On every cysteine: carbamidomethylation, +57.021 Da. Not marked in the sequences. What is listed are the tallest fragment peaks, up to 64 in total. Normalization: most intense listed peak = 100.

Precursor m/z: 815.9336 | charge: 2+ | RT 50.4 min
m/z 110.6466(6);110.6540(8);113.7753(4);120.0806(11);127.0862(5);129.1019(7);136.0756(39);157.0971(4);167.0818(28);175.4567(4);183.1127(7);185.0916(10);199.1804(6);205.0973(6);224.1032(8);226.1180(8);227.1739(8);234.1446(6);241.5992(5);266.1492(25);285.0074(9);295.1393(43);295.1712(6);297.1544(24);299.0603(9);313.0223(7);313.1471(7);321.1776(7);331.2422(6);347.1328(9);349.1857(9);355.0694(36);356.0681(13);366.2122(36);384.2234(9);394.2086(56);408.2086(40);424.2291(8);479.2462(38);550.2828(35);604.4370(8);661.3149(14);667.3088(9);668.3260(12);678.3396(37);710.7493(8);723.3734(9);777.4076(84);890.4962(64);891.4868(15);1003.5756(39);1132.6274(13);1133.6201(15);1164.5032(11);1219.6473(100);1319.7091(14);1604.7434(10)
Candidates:
1. AGPSVSELIVQAASSSK | 99%
Modifications: none; Molecular formula: C69H119N19O26; Mass error: -2.9 ppm; Intensity explained: 62%; Bond coverage: 13 of 16; Species: Homo sapiens; Neutral mass: 1629.853 Da
Identified fragments:
m/z 110.6466(6) <none>;110.6540(8) <none>;113.7753(4) <none>;120.0806(11) <none>;127.0862(5) <none>;129.1019(7) <y1-18>;136.0756(39) <none>;157.0971(4) <PS-28 internal>;167.0818(28) <PS-18 internal>;175.4567(4) <none>;183.1127(7) <none>;185.0916(10) <PS internal>;199.1804(6) <LI-28 internal>;205.0973(6) <none>;224.1032(8) <none>;226.1180(8) <b3>;227.1739(8) <LI internal>;234.1446(6) <y2>;241.5992(5) <none>;266.1492(25) <none>;285.0074(9) <none>;295.1393(43) <b4-18>;295.1712(6) <none>;297.1544(24) <none>;299.0603(9) <none>;313.0223(7) <none>;313.1471(7) <b4>;321.1776(7) <y3>;331.2422(6) <none>;347.1328(9) <none>;349.1857(9) <none>;355.0694(36) <none>;356.0681(13) <none>;366.2122(36) <none>;384.2234(9) <none>;394.2086(56) <b5-18>;408.2086(40) <y4>;424.2291(8) <none>;479.2462(38) <y5>;550.2828(35) <y6>;604.4370(8) <none>;661.3149(14) <y7-17>;667.3088(9) <none>;668.3260(12) <none>;678.3396(37) <y7>;710.7493(8) <none>;723.3734(9) <b8-18>;777.4076(84) <y8>;890.4962(64) <y9>;891.4868(15) <none>;1003.5756(39) <y10>;1132.6274(13) <y11>;1133.6201(15) <none>;1164.5032(11) <none>;1219.6473(100) <y12>;1319.7091(14) <none>;1604.7434(10) <none>

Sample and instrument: Organism(s): Homo sapiens. Frag. method: HCD.